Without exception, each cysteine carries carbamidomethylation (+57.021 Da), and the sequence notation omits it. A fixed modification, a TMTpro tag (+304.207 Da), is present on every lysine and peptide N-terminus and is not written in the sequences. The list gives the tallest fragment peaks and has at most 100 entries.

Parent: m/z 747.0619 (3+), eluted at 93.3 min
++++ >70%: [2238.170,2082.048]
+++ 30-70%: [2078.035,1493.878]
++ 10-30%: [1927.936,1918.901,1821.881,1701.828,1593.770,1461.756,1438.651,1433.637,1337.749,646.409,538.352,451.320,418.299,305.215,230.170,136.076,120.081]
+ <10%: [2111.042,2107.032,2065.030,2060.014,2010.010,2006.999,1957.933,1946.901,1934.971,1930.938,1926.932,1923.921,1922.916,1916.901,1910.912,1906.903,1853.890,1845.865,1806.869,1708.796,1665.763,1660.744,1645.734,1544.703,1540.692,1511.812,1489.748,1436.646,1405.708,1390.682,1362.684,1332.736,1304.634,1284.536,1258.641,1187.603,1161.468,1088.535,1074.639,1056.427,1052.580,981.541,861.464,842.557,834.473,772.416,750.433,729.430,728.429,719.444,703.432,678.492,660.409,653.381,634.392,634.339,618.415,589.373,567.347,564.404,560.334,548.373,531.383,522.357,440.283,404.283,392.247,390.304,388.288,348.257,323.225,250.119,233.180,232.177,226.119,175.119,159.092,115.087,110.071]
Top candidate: unknown

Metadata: This sample is of Rattus norvegicus origin. Conditions of this sample: material: hippocampus; time: young adult (8 weeks old at start); tmt mix: ethanol gavage and water gavage rats; fraction: 13. Digestion was done with trypsin. Measurements were performed with Q Exactive HF as the instrument.